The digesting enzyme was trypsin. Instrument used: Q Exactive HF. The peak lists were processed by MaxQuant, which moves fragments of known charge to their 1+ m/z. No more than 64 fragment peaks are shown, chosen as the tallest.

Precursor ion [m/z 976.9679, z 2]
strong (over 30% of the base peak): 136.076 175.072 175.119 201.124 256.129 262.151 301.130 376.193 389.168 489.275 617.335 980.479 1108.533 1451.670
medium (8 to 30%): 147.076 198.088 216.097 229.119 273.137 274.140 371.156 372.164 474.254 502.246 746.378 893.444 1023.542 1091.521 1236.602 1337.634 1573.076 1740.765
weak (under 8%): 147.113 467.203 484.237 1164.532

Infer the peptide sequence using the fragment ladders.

The precursor is at m/z 976.9679, its charge is 2+, and its neutral mass is 1951.921 Da.

The y ions, taken from the C-terminus, build up from water plus a proton (19.018):
y1 175.119: +156.101 = R
y2 262.151: +87.032 = S
y3 376.193: +114.042 = N
y4 489.275: +113.082 = L/I
y5 617.335: +128.060 = Q
y6 746.378: +129.043 = E
y7 893.444: +147.066 = F
y8 980.479: +87.035 = S
y9 1108.533: +128.054 = Q
y10 1236.602: +128.069 = Q
y11 1337.634: +101.032 = T
y12 1451.670: +114.036 = N
Last y ion to whole peptide (MH+): 501.26 = unidentified residues

The b-ion series, read from the N-terminus, with a start of 1.007 (one proton):
b2 175.072: +174.065 = possibly S + S
b3 274.140: +99.068 = V
b4 389.168: +115.028 = D
b5 502.246: +113.078 = L/I

From these steps alone: [gap 174.065]VDLNTQQSFEQLNSR. I and L are not distinguished.

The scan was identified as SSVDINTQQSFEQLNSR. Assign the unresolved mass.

SS accounts for the 174.065 gap (calc. 174.064).
Calculated mass 1951.924 Da; observed 1951.921 Da.

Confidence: 99%
Labelled peaks: 389.17 = b4 | 256.13 = b3-H2O | 175.07 = b2 | 1108.53 = y9 | 980.48 = y8 | 1451.67 = y12 | 376.19 = y3 | 175.12 = y1 | 262.15 = y2 | 617.34 = y5 | 201.12 = internal-DI-CO | 489.28 = y4 | 746.38 = y6 | 371.16 = b4-H2O | 216.10 = internal-NT | 893.44 = y7 | 147.08 = a2 | 274.14 = b3 | 1236.60 = y10 | 502.25 = b5 | 1337.63 = y11 | 229.12 = internal-DI | 474.25 = a5 | 198.09 = internal-NT-H2O | 1091.52 = y9-NH3 | 484.24 = b5-H2O